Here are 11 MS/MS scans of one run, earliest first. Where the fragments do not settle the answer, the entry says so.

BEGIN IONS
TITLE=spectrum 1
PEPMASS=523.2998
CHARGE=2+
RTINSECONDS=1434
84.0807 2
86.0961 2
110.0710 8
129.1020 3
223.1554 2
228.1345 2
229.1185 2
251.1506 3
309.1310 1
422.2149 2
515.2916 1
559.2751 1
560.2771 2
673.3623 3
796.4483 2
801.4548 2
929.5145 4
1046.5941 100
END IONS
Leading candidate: HLNGHIKQV (prob. 0.90)
Explained peaks: imm(K-17) 84.0807, imm(L/I) 86.0961, imm(H) 110.0710, a2 223.1554, y2-18 228.1345, y2-17 229.1185, b2 251.1506, b4 422.2149, b5 559.2751

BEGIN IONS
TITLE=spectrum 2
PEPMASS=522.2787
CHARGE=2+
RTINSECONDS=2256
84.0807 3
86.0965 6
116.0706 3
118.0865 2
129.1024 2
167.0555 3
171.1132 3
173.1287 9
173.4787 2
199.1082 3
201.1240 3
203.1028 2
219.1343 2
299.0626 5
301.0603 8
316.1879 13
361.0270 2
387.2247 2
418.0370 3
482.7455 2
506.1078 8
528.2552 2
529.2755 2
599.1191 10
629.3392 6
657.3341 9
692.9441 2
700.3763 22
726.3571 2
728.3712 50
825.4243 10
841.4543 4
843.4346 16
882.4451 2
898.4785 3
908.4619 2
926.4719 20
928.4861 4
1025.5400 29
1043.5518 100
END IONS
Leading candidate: SLGDRGAAPTV (prob. 0.99)
Explained peaks: imm(L/I) 86.0965, y1 118.0865, a2 173.1287, b2 201.1240, y2 219.1343, y3 316.1879, y4 387.2247, b5 529.2755, a7 629.3392, b7 657.3341, a8 700.3763, b8 728.3712, b9 825.4243, y9 843.4346, a10 898.4785, b10-18 908.4619, b10 926.4719, parent 1043.5518

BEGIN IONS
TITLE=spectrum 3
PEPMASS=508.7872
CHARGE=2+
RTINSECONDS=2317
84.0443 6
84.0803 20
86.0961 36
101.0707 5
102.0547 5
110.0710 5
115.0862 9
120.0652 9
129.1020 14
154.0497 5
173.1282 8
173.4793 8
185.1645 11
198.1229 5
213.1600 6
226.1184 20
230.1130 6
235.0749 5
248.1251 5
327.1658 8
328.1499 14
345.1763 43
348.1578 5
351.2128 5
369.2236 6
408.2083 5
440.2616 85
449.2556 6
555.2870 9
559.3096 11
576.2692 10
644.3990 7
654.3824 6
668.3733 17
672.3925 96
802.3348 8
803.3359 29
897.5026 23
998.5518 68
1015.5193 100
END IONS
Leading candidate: KITSEIPQT (prob. 0.98)
Explained peaks: imm(E-18) 84.0443, imm(K-17) 84.0803, imm(L/I) 86.0961, imm(Q) 101.0707, y1-18 102.0547, y1 120.0652, y2-18 230.1130, y2 248.1251, y3-18 327.1658, y3-17 328.1499, y3 345.1763, b8^2+ 449.2556, b5 559.3096, a6 644.3990, b6-18 654.3824, b6 672.3925, b8 897.5026

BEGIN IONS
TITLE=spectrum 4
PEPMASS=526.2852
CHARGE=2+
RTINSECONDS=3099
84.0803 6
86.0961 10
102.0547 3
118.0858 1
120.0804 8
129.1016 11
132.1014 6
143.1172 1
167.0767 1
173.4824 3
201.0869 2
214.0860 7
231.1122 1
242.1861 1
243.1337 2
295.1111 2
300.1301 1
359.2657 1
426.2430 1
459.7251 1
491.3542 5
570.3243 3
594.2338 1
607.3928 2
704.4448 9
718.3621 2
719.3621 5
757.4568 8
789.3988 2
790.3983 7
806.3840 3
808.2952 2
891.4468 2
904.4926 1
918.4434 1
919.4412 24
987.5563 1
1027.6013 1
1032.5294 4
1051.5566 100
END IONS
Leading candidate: FM[Oxidation]GNQVLKV (prob. 0.90)
Explained peaks: imm(K-17) 84.0803, imm(L/I) 86.0961, y1 118.0858, imm(F) 120.0804, b2-64 231.1122, b2 295.1111, y3 359.2657, b5 594.2338, y7 757.4568, b7 806.3840, y8 904.4926, parent 1051.5566

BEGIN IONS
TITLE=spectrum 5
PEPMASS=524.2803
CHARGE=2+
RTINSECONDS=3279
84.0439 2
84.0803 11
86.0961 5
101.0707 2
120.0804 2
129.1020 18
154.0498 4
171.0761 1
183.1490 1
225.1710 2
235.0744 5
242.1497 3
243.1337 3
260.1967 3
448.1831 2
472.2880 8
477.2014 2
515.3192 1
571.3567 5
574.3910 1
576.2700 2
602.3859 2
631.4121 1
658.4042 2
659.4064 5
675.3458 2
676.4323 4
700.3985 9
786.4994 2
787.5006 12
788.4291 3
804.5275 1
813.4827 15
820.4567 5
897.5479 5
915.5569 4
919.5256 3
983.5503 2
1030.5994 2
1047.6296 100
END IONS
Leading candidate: SM[Oxidation]LEVPRSI (prob. 0.99)
Explained peaks: imm(E-18) 84.0439, imm(L/I) 86.0961, b2-64 171.0761, b2 235.0744, y4 472.2880, b4 477.2014, y5 571.3567, b5 576.2700, y6 700.3985, y7 813.4827
Likely co-fragmented peptide: KVFGNEIKL, 2+, precursor 524.31. Ions: y2 260.1967, b6 675.3458, b7 788.4291, y7 820.4567, y8 919.5256

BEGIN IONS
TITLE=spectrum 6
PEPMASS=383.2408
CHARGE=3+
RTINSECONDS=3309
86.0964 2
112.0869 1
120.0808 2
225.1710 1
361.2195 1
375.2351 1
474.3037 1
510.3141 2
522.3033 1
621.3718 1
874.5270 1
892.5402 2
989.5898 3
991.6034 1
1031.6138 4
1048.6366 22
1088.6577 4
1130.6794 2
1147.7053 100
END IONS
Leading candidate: RLTRFLSRV (prob. 0.90)
Explained peaks: imm(L/I) 86.0964, imm(R-17) 112.0869, imm(F) 120.0808, y3 361.2195, y4 474.3037, b4-17 510.3141, y5 621.3718, b7 874.5270, y8 991.6034, parent 1147.7053

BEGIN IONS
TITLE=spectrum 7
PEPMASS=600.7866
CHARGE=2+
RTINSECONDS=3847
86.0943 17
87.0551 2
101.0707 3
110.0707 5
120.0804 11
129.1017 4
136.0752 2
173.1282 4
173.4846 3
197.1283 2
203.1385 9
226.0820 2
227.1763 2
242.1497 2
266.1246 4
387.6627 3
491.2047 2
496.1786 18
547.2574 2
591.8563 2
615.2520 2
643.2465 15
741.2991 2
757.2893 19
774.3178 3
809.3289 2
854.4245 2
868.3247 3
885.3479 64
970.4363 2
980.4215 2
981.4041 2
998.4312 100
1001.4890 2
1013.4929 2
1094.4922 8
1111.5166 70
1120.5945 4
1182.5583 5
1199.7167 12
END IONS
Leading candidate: HQDDFNQLLA (prob. 0.99)
Explained peaks: imm(L/I) 86.0943, imm(N) 87.0551, imm(Q) 101.0707, imm(H) 110.0707, imm(F) 120.0804, y2 203.1385, int. LL 227.1763, int. QL 242.1497, b2 266.1246, b8-17^2+ 491.2047, b4 496.1786, b9-18^2+ 547.2574, a5 615.2520, b5 643.2465, b6 757.2893, b7-17 868.3247, b7 885.3479, a8 970.4363, b8-18 980.4215, b8-17 981.4041, b8 998.4312, b9-17 1094.4922, b9 1111.5166

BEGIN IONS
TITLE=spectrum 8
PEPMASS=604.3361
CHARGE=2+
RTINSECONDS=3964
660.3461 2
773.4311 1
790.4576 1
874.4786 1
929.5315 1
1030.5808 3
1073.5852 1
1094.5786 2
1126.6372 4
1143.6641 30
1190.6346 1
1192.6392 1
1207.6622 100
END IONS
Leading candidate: RLFENLRM[Oxidation]L (prob. 0.90)
Explained peaks: b5 660.3461, b6 773.4311, y7-64 874.4786, b7 929.5315, parent 1207.6622

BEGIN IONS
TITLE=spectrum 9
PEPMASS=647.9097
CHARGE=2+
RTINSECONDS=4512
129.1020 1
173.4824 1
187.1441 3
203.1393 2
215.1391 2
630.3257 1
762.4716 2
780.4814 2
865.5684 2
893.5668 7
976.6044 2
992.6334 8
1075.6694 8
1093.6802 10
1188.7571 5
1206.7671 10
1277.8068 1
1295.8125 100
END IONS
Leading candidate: KLLSHSLLVTLA (prob. 0.60)
Explained peaks: y2 203.1393, b10-17 1075.6694, b11-17 1188.7571

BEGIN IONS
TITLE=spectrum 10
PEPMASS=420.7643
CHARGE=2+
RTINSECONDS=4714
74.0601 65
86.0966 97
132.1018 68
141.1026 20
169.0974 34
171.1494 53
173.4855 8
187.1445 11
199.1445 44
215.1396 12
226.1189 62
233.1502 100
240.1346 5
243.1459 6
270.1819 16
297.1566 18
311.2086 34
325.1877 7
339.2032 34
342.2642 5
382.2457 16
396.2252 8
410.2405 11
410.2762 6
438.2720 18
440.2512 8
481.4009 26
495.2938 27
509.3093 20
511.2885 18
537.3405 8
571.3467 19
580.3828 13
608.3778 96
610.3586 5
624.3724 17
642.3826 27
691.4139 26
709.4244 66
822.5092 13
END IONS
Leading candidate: VVAPAGITL (prob. 0.99)
Explained peaks: imm(T) 74.0601, imm(L/I) 86.0966, y1 132.1018, int. AP-28 141.1026, int. AP 169.0974, a2 171.1494, b2 199.1445, y2-18 215.1396, int. PAG 226.1189, y2 233.1502, int. APA 240.1346, b3 270.1819, int. APAG 297.1566, int. VAPA 339.2032, a5 410.2762, b5 438.2720, int. PAGIT 440.2512, b6 495.2938, y6 571.3467, a7 580.3828, b7 608.3778, y7-18 624.3724, y7 642.3826, b8-18 691.4139, b8 709.4244

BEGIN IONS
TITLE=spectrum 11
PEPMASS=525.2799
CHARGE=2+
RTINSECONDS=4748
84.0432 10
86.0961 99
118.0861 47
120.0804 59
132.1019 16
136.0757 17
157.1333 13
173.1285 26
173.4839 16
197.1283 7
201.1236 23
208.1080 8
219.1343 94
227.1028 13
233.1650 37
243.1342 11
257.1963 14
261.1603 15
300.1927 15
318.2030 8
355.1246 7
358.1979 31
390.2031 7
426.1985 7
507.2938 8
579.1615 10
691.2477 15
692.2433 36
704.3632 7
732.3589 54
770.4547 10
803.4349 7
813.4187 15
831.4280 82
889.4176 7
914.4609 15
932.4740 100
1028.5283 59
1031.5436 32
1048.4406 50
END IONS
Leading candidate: FLEEGGVVTV (prob. 0.99)
Explained peaks: imm(E-18) 84.0432, imm(L/I) 86.0961, y1 118.0861, imm(F) 120.0804, y2-18 201.1236, y2 219.1343, a2 233.1650, int. LE 243.1342, b2 261.1603, y3-18 300.1927, y3 318.2030, b3 390.2031, a7 704.3632, b7 732.3589, a8 803.4349, b8-18 813.4187, b8 831.4280, b9-18 914.4609, b9 932.4740

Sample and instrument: The sample material stems from Homo sapiens. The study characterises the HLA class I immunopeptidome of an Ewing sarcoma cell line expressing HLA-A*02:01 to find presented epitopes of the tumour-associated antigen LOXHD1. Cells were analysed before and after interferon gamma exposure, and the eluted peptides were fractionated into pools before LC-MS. Recorded for this sample: run type: fraction series; strain: SK-N-MC expressing HLA-A*02:01; material: cells; health: Ewing sarcoma; treatment: untreated; extract: HLA class I peptides (bb7.2 immunoprecipitation); fraction: 2. Digestion: none; peptides measured without protease treatment. MS instrument: Orbitrap Fusion.